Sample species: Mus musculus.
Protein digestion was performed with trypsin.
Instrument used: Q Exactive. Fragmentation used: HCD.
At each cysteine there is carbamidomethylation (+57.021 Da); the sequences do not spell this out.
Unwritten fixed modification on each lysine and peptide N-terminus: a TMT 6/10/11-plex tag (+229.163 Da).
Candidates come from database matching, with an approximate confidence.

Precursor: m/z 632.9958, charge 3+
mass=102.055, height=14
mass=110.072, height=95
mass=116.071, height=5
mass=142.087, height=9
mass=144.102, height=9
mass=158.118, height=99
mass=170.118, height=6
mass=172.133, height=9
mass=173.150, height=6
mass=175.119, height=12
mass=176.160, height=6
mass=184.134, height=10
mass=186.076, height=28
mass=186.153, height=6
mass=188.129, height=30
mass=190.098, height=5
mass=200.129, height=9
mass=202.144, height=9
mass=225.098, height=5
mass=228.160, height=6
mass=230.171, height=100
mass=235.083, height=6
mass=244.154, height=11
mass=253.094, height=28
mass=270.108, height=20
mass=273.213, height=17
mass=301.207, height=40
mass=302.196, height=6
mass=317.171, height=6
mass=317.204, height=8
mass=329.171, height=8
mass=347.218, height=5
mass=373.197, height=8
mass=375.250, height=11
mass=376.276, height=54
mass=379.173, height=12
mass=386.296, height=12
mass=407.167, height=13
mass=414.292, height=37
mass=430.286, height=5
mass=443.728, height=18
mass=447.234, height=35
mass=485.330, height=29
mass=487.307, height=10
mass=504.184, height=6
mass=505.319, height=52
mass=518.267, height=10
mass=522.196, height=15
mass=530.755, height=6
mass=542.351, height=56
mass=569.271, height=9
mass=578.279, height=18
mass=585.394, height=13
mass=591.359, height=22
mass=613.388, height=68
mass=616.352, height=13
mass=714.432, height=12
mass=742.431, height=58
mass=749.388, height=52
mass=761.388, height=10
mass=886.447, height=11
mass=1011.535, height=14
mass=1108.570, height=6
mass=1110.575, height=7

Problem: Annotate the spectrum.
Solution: 376.276 [y1 +K], 505.319 [y2 +E], 749.388 [y4 +DE], 886.447 [y5 +H], 443.728 [y5²⁺], 578.279 [y8²⁺ +PGN(deam)], 301.207 [b1 +A], 414.292 [b2 +L], 485.330 [b3 +A], 542.351 [b4 +G], 613.388 [b5 +A], 742.431 [b6 +E], 1011.535 [b9 +PGN(deam)], 487.307 [y2-H2O], 616.352 [y3-H2O], 569.271 [y8-H2O²⁺], 273.213 [a1], 386.296 [a2], 585.394 [a5], 714.432 [a6], 225.098 [internal N(deam)H-CO], 253.094 [internal N(deam)H], 270.108 [internal PGN(deam)], 407.167 [internal PGN(deam)H], 522.196 [internal PGN(deam)HD], 102.055 [Imm-E], 110.072 [Imm-H], 230.171 [whole tag]

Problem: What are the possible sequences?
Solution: ALAGAEPGN(deam)HDEEK - 95%

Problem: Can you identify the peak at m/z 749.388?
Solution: m/z 749.388 = y4; the last 4 residues (DEEK), charge 1+.

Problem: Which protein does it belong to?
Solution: Transforming, acidic coiled-coil containing protein 2 (Tacc2, E9Q8T1), residues 536 to 549.

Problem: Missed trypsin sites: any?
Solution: Missed sites: 0.

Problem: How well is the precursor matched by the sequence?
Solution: Theoretical m/z = 632.9950, thus error = +1.3 ppm.